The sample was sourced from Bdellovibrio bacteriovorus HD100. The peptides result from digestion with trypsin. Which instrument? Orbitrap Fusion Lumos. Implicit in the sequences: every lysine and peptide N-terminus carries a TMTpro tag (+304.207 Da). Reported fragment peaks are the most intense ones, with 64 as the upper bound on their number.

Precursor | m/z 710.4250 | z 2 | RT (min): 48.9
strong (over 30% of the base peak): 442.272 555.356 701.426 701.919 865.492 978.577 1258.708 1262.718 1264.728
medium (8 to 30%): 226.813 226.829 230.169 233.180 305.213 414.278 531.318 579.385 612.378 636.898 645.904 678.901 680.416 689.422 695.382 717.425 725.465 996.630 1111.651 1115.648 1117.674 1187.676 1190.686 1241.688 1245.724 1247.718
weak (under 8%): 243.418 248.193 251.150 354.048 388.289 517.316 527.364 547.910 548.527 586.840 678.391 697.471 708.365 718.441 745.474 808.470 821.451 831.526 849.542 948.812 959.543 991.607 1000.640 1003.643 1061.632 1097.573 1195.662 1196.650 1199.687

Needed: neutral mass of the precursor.
Mass (neutral) 1418.835 Da, computed as (m/z − 1.00728) × 2.

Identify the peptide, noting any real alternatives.
HLGLKDE
Certainty: confident

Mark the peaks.
305.213 -> tag ion, 414.278 -> a1+, 442.272 -> b1+, 527.364 -> a2+, 555.356 -> b2+, 579.385 -> b5++, 612.378 -> b3+, 636.898 -> b6++, 695.382 -> y3+, 697.471 -> a4+, 701.426 -> prec-H2O++, 718.441 -> int. GLKD, 725.465 -> b4+, 808.470 -> y4+, 865.492 -> y5+, 978.577 -> y6+

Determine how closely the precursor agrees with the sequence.
The error is -1.7 ppm relative to the theoretical m/z of 710.4262.

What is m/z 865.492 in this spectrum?
The annotation at m/z 865.492 is y5+, which stands for the last 5 residues (GLKDE), charge 1+.